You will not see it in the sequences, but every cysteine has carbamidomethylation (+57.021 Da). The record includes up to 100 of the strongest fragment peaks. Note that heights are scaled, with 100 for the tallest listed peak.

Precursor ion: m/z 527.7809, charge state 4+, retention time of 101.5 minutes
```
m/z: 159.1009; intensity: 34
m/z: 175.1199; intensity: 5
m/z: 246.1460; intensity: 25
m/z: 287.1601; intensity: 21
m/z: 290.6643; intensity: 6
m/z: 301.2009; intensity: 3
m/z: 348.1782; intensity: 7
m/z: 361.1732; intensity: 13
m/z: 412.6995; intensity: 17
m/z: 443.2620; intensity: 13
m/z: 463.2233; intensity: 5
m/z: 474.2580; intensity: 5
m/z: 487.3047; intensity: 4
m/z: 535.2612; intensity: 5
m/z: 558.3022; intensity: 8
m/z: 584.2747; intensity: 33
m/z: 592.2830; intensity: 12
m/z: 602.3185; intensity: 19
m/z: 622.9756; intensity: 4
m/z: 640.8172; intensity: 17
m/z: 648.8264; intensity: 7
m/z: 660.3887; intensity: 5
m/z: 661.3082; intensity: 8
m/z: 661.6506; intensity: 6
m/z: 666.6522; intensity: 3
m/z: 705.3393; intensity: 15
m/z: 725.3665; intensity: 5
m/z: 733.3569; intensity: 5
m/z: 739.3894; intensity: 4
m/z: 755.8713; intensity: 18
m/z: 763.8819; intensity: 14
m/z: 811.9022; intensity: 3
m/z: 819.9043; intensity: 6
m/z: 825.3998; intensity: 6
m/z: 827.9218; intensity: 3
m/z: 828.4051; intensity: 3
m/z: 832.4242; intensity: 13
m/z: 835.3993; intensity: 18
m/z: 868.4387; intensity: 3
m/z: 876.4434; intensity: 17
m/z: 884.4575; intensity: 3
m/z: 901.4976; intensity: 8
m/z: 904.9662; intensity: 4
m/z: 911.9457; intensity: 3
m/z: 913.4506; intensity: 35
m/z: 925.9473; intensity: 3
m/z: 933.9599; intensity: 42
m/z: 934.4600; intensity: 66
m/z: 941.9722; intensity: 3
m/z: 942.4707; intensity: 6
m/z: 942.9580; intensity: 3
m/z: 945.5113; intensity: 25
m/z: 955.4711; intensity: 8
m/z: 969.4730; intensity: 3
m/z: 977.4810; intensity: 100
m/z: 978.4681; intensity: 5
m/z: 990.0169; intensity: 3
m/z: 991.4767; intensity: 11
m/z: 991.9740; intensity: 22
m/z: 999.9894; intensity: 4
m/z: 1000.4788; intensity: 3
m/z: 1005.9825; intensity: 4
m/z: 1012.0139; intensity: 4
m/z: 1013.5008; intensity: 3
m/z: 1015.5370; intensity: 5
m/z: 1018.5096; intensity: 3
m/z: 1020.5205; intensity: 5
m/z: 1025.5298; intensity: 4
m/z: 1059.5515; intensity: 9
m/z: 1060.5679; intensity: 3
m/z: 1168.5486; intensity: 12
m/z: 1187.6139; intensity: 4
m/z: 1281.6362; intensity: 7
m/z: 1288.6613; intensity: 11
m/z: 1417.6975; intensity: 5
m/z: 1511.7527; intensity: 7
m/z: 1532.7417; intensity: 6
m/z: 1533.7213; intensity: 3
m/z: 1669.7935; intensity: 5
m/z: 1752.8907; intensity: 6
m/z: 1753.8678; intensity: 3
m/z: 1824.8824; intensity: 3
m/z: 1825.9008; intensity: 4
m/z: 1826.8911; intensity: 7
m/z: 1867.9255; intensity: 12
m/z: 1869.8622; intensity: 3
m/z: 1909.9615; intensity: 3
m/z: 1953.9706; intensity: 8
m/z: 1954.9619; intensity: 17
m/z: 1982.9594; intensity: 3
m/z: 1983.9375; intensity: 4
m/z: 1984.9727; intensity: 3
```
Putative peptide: WLAVDHENVRPDM(+15.99)VLLGK
Estimated probability: 0.90
PTMs: oxidation on M13
Calculated mass: 2107.0884 Da
Precursor error: +2.9 ppm
Bonds covered: 6 of 17
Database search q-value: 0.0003
Stretches of unproven order: W1-V4, D5-H6, N8-D12, M13-L15, L16-G17
Explained peaks: {"725.3665": "c12++", "660.3887": "z6", "739.3894": "c6", "904.9662": "c15++", "487.3047": "c4", "990.0169": "c17++", "811.9022": "z14++", "301.2009": "z3", "868.4387": "c7"}

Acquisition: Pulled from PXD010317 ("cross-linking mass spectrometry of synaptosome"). Species: Mus musculus. Protease for the digest: trypsin. MS/MS on LTQ Orbitrap Elite, fragmentation by ETD.